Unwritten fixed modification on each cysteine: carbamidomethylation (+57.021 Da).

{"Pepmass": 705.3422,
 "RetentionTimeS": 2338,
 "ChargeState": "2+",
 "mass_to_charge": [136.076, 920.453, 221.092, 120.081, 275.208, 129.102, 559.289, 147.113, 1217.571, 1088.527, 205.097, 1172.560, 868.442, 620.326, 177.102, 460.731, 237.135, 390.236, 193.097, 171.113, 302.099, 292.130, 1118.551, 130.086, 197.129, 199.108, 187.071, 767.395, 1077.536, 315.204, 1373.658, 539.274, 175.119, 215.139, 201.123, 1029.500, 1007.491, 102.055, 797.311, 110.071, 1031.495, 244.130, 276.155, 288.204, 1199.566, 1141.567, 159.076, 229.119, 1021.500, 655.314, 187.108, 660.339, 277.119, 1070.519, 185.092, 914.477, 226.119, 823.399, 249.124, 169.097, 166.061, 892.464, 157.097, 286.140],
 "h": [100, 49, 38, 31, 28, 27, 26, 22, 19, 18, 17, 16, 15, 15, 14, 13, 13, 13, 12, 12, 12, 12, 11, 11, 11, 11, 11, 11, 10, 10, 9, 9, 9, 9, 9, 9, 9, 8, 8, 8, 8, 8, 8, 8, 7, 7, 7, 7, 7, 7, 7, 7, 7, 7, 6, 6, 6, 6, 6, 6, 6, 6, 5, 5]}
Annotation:
147.113 y1
276.155 y2
559.289 y4
660.339 y5
823.399 y6
920.453 y7
460.731 y7^2+
1021.500 y8
1118.551 y9
205.097 b2
292.130 b3
129.102 y1-H2O
130.086 y1-NH3
177.102 a2
286.140 int. SPT
102.055 immonium E
120.081 immonium F
136.076 immonium Y
Ranked matches:
* GFSPTPYTPWEK - 0.99
Modified residues: none
Elemental formula: C68H92N14O19
Calculated mass: 1408.6663 Da
Error: +2.5 ppm
Explained intensity: 44%
Measured neutral mass: 1408.670 Da
Cleavage: one end was not made by the enzyme

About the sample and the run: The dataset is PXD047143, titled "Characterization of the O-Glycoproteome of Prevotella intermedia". Source species: Prevotella intermedia ATCC 25611 = DSM 20706. Sample conditions: strain: ATCC 25611. The proteins underwent trypsin digestion. Measured on Orbitrap Fusion Lumos.